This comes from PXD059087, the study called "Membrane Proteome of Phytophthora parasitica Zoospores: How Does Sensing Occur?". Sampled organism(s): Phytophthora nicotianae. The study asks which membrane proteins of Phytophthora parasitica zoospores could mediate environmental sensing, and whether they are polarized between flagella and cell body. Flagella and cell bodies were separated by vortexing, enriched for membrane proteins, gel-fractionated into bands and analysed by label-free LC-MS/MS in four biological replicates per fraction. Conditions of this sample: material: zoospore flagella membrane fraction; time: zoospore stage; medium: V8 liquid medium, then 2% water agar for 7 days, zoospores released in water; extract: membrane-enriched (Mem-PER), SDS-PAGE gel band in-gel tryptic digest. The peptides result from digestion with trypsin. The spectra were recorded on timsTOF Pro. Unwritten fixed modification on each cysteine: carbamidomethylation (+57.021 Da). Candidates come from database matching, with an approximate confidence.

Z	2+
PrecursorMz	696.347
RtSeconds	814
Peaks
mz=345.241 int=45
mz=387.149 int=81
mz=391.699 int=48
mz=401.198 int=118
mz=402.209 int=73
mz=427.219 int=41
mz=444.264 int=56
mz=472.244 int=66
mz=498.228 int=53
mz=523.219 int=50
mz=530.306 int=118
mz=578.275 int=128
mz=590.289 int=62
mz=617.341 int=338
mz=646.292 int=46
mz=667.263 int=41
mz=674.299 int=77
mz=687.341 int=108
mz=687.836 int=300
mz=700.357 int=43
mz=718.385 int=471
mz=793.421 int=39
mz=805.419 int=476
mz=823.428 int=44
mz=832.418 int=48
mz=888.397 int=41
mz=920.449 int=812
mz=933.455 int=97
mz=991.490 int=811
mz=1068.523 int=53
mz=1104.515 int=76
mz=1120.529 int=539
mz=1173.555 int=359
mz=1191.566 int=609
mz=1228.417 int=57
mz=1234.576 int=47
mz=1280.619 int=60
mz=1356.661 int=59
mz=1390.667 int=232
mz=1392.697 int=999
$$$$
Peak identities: 920.449 -> y9, 991.490 -> y10, 1191.566 -> y12, 1120.529 -> y11, 805.419 -> y8, 718.385 -> y7, 1173.555 -> y12-H2O, 617.341 -> y6, 687.836 -> precursor-NH3^2+, 530.306 -> y5, 687.341 -> precursor-H2O^2+, 674.299 -> b7, 472.244 -> b5
Suggested sequence: SLAEADSTSANGLR
Chance of being right: 99%
Alternatives: -
Modified residues: none | Chemical formula: C55H94N18O24 | Share of listed intensity explained: 65% | Order not shown by the fragments: S1-L2, A10-R14